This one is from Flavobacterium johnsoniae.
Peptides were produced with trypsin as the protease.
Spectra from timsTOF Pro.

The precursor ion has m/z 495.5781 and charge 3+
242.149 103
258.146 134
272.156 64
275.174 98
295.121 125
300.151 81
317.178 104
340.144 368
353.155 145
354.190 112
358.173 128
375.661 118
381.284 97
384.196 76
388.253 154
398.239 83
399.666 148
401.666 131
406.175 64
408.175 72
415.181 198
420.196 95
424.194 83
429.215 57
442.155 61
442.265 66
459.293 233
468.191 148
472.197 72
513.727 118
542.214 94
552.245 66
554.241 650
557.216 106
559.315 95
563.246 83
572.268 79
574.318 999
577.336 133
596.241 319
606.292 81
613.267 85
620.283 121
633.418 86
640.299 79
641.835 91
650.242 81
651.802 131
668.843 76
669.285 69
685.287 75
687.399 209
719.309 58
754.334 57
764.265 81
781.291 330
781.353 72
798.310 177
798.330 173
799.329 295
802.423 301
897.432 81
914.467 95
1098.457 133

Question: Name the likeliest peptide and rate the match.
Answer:
#1 MAHQSQDLDAIQK (prob. 99%)

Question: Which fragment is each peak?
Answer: 275.174 y2+ +QK | 388.253 y3+ +I | 459.293 y4+ +A | 574.318 y5+ +D | 687.399 y6+ +L | 802.423 y7+ +D | 641.835 y11++ | 340.144 b3+ +MAH | 798.310 b7+ | 399.666 b7++ | 513.727 b9++ +LD | 258.146 y2-NH3+ | 442.265 y4-NH3+ | 781.291 b7-NH3+ | 353.155 HQS internal | 415.181 DLDA internal | 424.194 AHQS internal

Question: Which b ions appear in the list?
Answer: b3, b7 and b9.

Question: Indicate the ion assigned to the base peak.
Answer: The peak at m/z 574.318 comes from y5+, that is, the last 5 residues (DAIQK), charge 1+.